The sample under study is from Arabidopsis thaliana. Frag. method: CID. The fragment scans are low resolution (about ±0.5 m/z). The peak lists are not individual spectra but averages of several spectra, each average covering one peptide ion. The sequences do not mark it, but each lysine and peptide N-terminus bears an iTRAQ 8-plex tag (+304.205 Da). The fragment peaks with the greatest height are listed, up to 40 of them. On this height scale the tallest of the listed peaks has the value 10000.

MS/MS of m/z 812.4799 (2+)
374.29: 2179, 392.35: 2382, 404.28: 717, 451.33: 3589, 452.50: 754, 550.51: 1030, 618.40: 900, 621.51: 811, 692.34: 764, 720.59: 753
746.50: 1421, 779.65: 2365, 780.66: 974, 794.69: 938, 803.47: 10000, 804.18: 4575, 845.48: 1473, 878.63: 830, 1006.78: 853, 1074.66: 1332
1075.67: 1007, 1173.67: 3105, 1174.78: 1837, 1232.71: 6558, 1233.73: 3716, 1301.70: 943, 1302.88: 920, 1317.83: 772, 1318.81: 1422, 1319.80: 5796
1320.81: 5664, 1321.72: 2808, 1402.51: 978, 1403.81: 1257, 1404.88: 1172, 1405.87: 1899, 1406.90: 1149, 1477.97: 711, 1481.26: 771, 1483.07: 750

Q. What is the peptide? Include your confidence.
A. SPEQVSAAVK
Est. probability: 0.99

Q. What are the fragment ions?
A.
451.33	y1
550.51	y2
621.51	y3
692.34	y4
779.65	y5
878.63	y6
1006.78	y7
1232.71	y9
392.35	b1
618.40	b3
746.50	b4
845.48	b5
1074.66	b8
1173.67	b9
803.47	p-H2O++
452.50	y1 isotope
780.66	y5 isotope
1075.67	b8 isotope
1174.78	b9 isotope
1233.73	y9 isotope

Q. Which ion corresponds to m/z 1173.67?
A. At m/z 1173.67: b9, corresponding to the first 9 residues (SPEQVSAAV), charge 1+.

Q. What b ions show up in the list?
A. b1, b3, b4, b5, b8 and b9.